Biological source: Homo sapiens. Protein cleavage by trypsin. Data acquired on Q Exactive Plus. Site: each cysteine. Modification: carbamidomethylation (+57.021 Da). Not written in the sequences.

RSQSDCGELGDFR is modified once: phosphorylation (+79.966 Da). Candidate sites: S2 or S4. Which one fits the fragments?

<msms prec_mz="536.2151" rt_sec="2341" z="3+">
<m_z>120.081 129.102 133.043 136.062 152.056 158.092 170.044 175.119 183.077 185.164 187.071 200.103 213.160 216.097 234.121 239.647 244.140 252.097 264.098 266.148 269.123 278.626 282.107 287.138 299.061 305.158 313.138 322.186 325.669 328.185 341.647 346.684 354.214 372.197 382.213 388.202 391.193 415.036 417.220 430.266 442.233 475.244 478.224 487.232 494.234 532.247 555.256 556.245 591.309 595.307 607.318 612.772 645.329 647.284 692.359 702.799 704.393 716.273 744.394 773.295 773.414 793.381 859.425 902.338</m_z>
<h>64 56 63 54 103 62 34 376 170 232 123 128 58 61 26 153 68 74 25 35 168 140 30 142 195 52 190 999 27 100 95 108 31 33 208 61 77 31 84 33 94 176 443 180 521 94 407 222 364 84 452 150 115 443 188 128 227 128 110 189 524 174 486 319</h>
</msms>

When tested against b2+ at 244.140 and b3+ at 372.197, the placement at S4 holds and the placement at S2 does not. Modification site S4, peptide RSQS[Phospho]DCGELGDFR.

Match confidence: firm
Matched peaks: 175.119: y1+ | 322.186: y2+ | 494.234: y4+ | 607.318: y5+ | 793.381: y7+ | 244.140: b2+ | 372.197: b3+ | 158.092: y1-NH3+ | 305.158: y2-NH3+ | 556.245: b5-H3PO4+ | 278.626: b5-H3PO4++ | 716.273: b6-H3PO4+ | 773.295: b7-H3PO4+ | 902.338: b8-H3PO4+ | 120.081: imm(F) | 133.043: imm(C(cam))